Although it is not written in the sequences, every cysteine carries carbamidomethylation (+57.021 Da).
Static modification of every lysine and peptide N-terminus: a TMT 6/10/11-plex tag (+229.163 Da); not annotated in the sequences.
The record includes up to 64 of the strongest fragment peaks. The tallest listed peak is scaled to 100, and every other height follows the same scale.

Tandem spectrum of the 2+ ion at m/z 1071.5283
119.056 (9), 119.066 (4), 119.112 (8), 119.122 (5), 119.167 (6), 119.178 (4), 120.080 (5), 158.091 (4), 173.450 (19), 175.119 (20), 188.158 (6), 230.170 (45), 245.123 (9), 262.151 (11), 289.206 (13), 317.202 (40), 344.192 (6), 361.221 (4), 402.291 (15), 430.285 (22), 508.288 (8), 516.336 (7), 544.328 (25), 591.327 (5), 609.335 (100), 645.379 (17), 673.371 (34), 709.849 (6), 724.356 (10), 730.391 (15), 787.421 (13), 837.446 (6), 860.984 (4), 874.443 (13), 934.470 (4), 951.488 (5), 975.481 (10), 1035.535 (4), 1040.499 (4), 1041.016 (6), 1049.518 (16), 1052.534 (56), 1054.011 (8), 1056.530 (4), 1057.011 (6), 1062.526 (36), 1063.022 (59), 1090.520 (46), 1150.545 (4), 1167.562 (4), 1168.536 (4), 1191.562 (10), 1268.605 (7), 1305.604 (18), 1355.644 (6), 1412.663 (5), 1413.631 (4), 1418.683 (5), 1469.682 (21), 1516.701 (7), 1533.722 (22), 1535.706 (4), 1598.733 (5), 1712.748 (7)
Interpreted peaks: y1 175.119, y2 262.151, y3 361.221, y4 508.288, y5 609.335, y6 724.356, y7 837.446, y8 951.488, y9 1052.534, y10 1167.562, y11 1268.605, y12 1355.644, y13 1412.663, y14 1469.682, y15 1598.733, b1 317.202, b2 430.285, b3 544.328, b4 673.371, b5 730.391, b6 787.421, b7 874.443, b9 1090.520, b10 1191.562, b11 1305.604, b12 1418.683, b13 1533.722, y1-17 158.091, y2-17 245.123, y3-17 344.192, y5-18 591.327, y8-17 934.470, y10-17 1150.545, b13-17 1516.701, a1 289.206, a2 402.291, a3 516.336, a4 645.379, precursor-18^2+ 1062.526, precursor-17^2+ 1063.022, immonium F 120.080, cleaved tag 230.170
Candidates, best first:
1. SLNEGGSTDTNIDTFVSR, probability 99%
Mods: only the fixed ones | Calculated mass: 2141.0439 Da | Precursor mass error: -0.9 ppm | Explained intensity: 84% | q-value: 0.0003 | Residues the ladder does not order: none

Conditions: The sample material stems from Arabidopsis thaliana. The proteins were cleaved with trypsin. Tandem mass spectra were obtained on Q Exactive by means of HCD fragmentation.